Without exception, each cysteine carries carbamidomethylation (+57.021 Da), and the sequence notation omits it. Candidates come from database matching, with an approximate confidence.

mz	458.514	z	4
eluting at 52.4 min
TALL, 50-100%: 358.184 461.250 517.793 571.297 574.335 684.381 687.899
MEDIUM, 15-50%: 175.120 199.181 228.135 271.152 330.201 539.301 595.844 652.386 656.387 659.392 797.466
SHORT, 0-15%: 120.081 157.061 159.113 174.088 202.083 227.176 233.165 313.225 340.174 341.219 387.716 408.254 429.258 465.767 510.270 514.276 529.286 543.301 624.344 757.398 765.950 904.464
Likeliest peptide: RNSVGGLLLFDITNRR [confident, 99%]
PTMs: none; Molecular formula: C79H135N27O23; Monoisotopic mass: 1830.0224 Da; Matched intensity: 84%; Bond coverage: 11 of 15; Protein: Ras-related protein Rab-39B (RAB39B, Q96DA2); Protein positions: 80-95; Species: Homo sapiens; Measured neutral mass: 1830.027 Da
Fragment annotation: 120.08 imm(F); 174.09 internal NS-CO; 175.12 y(1); 199.18 internal LL-CO; 202.08 internal NS; 227.18 internal LL; 228.14 internal GGL; 271.15 b(2); 330.20 y(5)(2+); 340.17 b(3)-H2O; 341.22 internal GGLL; 358.18 b(3); 387.72 y(6)(2+); 461.25 y(7)(2+); 514.28 b(5); 517.79 y(8)(2+); 529.29 y(4)-NH3; 543.30 a(6); 571.30 b(6); 574.34 y(9)(2+); 656.39 a(7); 659.39 y(5); 684.38 b(7); 687.90 y(12)(2+); 757.40 y(6)-NH3; 797.47 b(8); 904.46 y(7)-NH3

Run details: Organism: Homo sapiens. Which fragmentation method? HCD.